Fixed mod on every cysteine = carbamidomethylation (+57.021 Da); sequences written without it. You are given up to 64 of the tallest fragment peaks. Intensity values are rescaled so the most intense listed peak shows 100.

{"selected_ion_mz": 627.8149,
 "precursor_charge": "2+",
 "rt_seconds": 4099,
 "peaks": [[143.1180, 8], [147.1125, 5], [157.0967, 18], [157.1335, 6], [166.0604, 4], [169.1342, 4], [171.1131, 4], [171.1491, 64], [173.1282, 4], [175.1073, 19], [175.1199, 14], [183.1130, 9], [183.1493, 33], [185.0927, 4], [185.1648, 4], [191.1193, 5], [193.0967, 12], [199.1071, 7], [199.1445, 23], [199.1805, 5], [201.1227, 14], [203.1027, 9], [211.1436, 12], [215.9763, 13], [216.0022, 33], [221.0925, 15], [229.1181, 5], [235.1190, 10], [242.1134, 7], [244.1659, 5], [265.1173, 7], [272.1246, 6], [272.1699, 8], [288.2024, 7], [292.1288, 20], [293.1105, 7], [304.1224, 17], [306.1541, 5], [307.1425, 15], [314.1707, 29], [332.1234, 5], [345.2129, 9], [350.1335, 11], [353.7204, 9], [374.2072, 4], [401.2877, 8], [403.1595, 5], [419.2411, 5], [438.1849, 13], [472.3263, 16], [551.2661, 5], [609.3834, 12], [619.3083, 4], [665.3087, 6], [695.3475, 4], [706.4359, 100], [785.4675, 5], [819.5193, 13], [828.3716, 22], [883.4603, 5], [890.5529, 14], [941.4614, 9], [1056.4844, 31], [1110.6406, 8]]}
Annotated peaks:
171.1491	a2
1056.4844	y8
314.1707	b3
199.1445	b2
828.3716	y6
307.1425	y2
438.1849	y3
941.4614	y7
665.3087	y5
551.2661	y4
147.1125	y1
Interpretation: VVDIYNLMCK
ID confidence: confident
Other candidates: -
Modified residues: only the fixed ones; Chemical formula: C55H91N13O16S2; Error: +0.3 ppm; Share of listed intensity explained: 27%; From protein: Glycerophosphocholine choline phosphodiesterase ENPP6 (ENPP6, F1N5C8); Organism: Bos taurus; Neutral mass: 1253.615 Da; Residues whose order the peaks leave open: none

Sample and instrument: Species of origin: Bos taurus. Sample details: material: anterior pituitary; time: 21 weeks of age. The protease here was trypsin. Acquired on Q Exactive HF with HCD.